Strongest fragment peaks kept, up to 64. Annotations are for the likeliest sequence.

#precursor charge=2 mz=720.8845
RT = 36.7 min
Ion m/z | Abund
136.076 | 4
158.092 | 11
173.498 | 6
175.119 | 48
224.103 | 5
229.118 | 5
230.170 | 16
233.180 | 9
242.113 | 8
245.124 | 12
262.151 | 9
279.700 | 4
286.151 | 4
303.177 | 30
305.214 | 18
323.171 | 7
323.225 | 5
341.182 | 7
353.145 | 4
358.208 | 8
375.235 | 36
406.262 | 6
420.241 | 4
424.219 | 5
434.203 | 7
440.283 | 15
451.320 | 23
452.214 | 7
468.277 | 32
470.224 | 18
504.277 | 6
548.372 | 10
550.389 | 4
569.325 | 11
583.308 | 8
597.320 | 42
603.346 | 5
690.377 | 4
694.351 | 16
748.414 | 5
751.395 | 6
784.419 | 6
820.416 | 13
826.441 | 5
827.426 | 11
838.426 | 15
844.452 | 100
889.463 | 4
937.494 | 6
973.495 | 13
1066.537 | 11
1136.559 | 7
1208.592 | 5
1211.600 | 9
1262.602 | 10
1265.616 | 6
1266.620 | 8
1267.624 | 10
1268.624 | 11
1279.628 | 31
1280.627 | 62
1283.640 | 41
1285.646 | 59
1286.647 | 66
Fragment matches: y1 +R at 175.119, y2 +S at 262.151, y3 +L at 375.235, y4 +E at 504.277, y5 +V at 603.346, y6 +S at 690.377, y8 +PG at 844.452, y9 +E at 973.495, b1 +(tmtpro)-Y at 468.277, b2 +E at 597.320, b4 +PG at 751.395, b5 +S at 838.426, b6 +V at 937.494, b7 +E at 1066.537, y1-NH3 at 158.092, y2-NH3 at 245.124, y3-NH3 at 358.208, y8-H2O at 826.441, y8-NH3 at 827.426, b5-H2O at 820.416, a1 at 440.283, a2 at 569.325, PGS-H2O internal at 224.103, VE internal at 229.118, PGS internal at 242.113, PGSV internal at 341.182, PGSVE internal at 470.224, PGSVEL internal at 583.308, imm. Y at 136.076, intact tag at 305.214
Match: (tmtpro)-YEPGSVELSR [0.99]
Mods: a TMTpro tag on the N-terminus | Chemical formula: C57[13C]7H102N14[15N]2O21 | Bonds covered: 8 of 9 | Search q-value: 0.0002 | Taxon: Rattus norvegicus

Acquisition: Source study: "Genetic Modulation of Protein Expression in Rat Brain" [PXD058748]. The sample was prepared from Rattus norvegicus. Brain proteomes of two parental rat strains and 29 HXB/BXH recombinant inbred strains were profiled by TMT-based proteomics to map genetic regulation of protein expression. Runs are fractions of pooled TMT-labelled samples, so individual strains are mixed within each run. Sample details: material: whole brain. The sample was digested using trypsin. The spectra come from Orbitrap Fusion, and fragmentation was by HCD.